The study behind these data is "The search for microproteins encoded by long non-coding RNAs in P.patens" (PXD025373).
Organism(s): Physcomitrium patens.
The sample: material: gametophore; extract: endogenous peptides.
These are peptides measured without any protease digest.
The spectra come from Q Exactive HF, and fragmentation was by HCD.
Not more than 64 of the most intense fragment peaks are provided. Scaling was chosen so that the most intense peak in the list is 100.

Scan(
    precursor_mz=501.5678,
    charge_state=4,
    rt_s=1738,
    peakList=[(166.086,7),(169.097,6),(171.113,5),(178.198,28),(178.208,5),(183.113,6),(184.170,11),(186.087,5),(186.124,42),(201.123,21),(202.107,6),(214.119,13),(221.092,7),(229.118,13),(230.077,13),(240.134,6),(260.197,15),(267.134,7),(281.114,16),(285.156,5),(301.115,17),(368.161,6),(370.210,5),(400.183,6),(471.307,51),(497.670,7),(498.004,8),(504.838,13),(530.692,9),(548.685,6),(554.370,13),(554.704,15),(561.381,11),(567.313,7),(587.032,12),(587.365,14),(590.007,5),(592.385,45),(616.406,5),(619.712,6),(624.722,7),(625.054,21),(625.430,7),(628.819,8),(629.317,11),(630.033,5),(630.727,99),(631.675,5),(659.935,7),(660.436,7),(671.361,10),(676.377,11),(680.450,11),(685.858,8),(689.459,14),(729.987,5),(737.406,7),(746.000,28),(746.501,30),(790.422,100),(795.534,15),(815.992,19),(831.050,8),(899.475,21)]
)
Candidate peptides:
  IDNAVLQKIPRAPAKKKL, 0.99
Mods: none | Formula: C91H163N27O23 | Backbone bonds with an ion: 11 of 17 | Measured neutral mass: 2002.242 Da | Residues whose order the peaks leave open: P10-K16
Fragment annotation:
a2	201.123
b2	229.118
internal-APA	240.134
y2	260.197
internal-NAV	285.156
internal-DNA	301.115
internal-DNAV	400.183
y13³⁺	497.670
y13³⁺+i	498.004
y9²⁺	504.838
y14³⁺	530.692
y15³⁺	554.370
y15³⁺+i	554.704
y10²⁺	561.381
y16³⁺	592.385
b17³⁺	624.722
y11²⁺	625.430
y17³⁺	630.727
y12²⁺	689.459
y13²⁺	746.000
y13²⁺+i	746.501
y14²⁺	795.534
y15²⁺	831.050